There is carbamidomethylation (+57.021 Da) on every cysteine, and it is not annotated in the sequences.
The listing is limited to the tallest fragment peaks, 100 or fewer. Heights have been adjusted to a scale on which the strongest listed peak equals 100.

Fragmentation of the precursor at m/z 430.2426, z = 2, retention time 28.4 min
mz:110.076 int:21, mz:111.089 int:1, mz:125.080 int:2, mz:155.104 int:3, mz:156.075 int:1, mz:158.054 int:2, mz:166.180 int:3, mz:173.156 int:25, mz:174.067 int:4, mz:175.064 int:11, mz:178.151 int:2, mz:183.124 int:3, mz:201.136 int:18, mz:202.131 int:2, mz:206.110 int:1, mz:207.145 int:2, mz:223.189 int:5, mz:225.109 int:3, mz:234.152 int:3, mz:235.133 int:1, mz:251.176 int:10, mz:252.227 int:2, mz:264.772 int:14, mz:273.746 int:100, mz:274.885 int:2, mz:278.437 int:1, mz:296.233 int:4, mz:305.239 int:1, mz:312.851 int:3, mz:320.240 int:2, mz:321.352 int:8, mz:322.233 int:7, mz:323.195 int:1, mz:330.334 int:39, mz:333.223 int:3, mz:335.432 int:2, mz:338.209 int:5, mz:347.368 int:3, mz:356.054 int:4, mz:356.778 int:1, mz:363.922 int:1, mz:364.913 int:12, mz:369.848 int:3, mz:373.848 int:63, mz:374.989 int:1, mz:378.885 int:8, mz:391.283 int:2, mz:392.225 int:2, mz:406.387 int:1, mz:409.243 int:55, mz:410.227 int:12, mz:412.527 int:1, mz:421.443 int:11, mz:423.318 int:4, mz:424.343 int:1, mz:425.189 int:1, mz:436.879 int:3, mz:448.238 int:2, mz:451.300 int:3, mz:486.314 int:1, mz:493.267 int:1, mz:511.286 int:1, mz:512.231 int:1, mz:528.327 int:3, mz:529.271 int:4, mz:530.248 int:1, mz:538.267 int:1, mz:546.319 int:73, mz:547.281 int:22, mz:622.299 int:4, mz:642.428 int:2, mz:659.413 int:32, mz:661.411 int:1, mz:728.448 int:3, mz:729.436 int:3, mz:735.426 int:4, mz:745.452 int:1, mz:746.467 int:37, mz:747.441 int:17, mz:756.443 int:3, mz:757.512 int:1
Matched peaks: none
Call: LSLHSFR
Probability: 60%
Competing matches: anything else, probability 40%

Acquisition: Fragmentation | HCD. No biological sample was used; the peptides were synthesised.